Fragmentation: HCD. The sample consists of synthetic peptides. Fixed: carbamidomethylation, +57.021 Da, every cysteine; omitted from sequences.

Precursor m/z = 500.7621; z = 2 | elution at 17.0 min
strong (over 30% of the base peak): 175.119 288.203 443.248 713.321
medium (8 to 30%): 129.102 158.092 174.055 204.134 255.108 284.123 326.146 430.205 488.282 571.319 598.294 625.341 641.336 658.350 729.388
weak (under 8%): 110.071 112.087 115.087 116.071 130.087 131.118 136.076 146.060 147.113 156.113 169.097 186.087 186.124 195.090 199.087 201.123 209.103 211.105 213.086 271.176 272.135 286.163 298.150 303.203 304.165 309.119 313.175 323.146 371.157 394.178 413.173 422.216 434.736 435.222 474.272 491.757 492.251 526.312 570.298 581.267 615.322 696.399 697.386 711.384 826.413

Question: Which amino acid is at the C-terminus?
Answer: Arginine (R)

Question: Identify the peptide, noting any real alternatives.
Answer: DRASPADLR
ID confidence: 99%

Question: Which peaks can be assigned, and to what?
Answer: 175.119 is y1, 288.203 is y2, 474.272 is y4, 571.319 is y5, 286.163 is y5++, 658.350 is y6, 729.388 is y7, 443.248 is y8++, 272.135 is b2, 430.205 is b4, 598.294 is b6, 713.321 is b7, 158.092 is y1-NH3, 271.176 is y2-NH3, 711.384 is y7-H2O, 434.736 is y8-NH3++, 255.108 is b2-NH3, 326.146 is b3-NH3, 413.173 is b4-NH3, 581.267 is b6-NH3, 570.298 is a6, 491.757 is parent-H2O++, 492.251 is parent-NH3++, 169.097 is internal PA, 284.123 is internal PAD, 371.157 is internal SPAD, 112.087 is Imm-R-NH3

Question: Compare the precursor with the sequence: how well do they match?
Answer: The computed m/z is 500.7622; the error is therefore -0.1 ppm.

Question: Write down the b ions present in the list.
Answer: b2, b4, b6 and b7.

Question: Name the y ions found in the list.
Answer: y1, y2, y4, y5, y6, y7 and y8.